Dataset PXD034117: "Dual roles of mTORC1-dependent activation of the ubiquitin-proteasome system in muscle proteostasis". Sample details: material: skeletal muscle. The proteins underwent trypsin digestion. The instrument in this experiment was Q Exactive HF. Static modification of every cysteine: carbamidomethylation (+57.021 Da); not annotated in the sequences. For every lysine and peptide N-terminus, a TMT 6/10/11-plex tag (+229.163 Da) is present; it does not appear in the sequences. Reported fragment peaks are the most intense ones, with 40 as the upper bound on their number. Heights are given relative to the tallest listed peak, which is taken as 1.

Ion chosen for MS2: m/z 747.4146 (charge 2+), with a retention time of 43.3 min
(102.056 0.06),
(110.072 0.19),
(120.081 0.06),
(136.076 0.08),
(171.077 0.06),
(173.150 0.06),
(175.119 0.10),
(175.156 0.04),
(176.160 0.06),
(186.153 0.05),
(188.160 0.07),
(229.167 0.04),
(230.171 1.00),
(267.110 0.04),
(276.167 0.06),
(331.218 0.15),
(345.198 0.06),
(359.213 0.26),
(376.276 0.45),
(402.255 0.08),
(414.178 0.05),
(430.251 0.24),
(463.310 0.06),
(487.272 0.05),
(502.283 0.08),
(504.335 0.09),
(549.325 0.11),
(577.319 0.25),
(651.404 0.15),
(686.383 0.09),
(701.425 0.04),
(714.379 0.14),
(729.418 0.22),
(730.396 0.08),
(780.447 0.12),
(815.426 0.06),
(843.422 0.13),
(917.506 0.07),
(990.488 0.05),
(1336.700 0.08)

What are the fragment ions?
376.28 y1+ +K; 504.34 y2+ +Q; 651.40 y3+ +F; 780.45 y4+ +E; 917.51 y5+ +H; 359.21 b1+ +E; 430.25 b2+ +A; 577.32 b3+ +F; 714.38 b4+ +H; 843.42 b5+ +E; 990.49 b6+ +F; 331.22 a1+; 402.26 a2+; 549.33 a3+; 686.38 a4+; 815.43 a5+; 267.11 int. HE; 414.18 int. FHE; 102.06 immonium E; 110.07 immonium H; 120.08 immonium F; 230.17 tag ion

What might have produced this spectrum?
EAFHEFQK
How sure: 0.99

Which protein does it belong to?
Phosphorylase b kinase regulatory subunit beta (Phkb, Q7TSH2), residues 1022 to 1029.

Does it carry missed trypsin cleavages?
No missed sites.

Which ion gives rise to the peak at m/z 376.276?
mz=376.276; ion=y1+; description=the last residue (K), charge 1+